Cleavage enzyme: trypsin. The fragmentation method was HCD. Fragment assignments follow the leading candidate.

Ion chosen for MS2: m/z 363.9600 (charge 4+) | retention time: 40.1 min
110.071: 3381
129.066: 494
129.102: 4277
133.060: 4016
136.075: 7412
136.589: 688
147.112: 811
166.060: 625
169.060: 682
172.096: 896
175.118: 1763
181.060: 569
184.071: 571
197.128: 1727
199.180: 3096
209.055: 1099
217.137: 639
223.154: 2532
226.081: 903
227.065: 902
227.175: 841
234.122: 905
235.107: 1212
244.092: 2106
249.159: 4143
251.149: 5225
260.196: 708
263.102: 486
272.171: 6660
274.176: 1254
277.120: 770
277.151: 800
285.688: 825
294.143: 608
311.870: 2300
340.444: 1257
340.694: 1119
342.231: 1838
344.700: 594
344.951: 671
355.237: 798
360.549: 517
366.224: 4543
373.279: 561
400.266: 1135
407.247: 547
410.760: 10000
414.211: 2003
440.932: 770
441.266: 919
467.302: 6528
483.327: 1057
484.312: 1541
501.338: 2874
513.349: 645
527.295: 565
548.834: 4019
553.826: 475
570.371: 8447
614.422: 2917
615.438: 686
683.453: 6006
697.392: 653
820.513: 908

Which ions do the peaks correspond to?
[(110.071, "Imm-H"), (136.075, "Imm-Y"), (136.589, "y2²⁺"), (175.118, "y1"), (223.154, "LH-CO internal"), (226.081, "b2-H2O"), (227.065, "b2-NH3"), (244.092, "b2"), (251.149, "LH internal"), (272.171, "y2"), (274.176, "y7³⁺"), (285.688, "y5²⁺"), (311.870, "y8³⁺"), (342.231, "y6²⁺"), (366.224, "y9³⁺"), (400.266, "y3"), (410.760, "y7²⁺"), (414.211, "YLH internal"), (467.302, "y8²⁺"), (513.349, "y4"), (527.295, "LYLH internal"), (548.834, "y9²⁺"), (570.371, "y5"), (683.453, "y6"), (820.513, "y7")]

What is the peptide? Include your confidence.
DQLYLHIGLKPR (prob. 0.90)

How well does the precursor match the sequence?
With a calculated m/z of 363.9635, the error comes to -9.6 ppm.